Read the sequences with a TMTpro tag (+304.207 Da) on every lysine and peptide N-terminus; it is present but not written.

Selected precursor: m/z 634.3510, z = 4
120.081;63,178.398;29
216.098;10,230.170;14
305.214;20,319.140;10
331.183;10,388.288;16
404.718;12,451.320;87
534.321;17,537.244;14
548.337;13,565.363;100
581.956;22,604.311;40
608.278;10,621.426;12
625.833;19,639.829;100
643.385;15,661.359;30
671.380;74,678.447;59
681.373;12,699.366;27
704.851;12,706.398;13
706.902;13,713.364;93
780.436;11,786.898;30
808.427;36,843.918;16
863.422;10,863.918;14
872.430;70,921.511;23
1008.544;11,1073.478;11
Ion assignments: imm F at 120.08, cleaved tag at 305.21, internal-FNG at 319.14, y1 at 451.32, b2 at 534.32, internal-PPNNN at 537.24, y2-NH3 at 548.34, y2 at 565.36, b8²⁺ at 604.31, internal-PPNNNA at 608.28, b9²⁺ at 639.83, a3 at 643.39, b3 at 671.38, y3 at 678.45, b10-NH3²⁺ at 704.85, b10²⁺ at 713.36, b11²⁺ at 786.90, b12²⁺ at 843.92, b13-H2O²⁺ at 863.42, b13-NH3²⁺ at 863.92, b13²⁺ at 872.43
Proposed peptide: TQHPPNNNAFFNGLLNK [very strong]
Modified residues: only the fixed ones | Chemical formula: C102[13C]14H178N28[15N]4O31 | Calculated mass: 2533.3687 Da | Precursor mass error: +2.4 ppm | Cleavages seen: 11 of 16 | Source protein: Protein EAP1 (EAP1, P36041) | Residues: 428-444 | Taxon: Saccharomyces cerevisiae | Specificity: one end was not made by the enzyme | Residues whose order the peaks leave open: T1-Q2, P4-N8

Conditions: organism=Saccharomyces cerevisiae. The study profiles proteome and phosphoproteome changes during S-phase progression and mitotic arrest in budding yeast. Triplicate cultures were synchronized in G1 with alpha factor and released into fresh medium (harvested at 30 and 40 min, early and late S-phase) or into nocodazole (harvested at 90 min, mitotic arrest). Samples were multiplexed with TMT isobaric tags. Conditions of this sample: strain: W303; material: cells; genotype: wild type; medium: YEPD (yeast extract, peptone, glucose); method: TMT isobaric labelling. Proteolytic enzyme: trypsin. The data were collected using HCD fragmentation.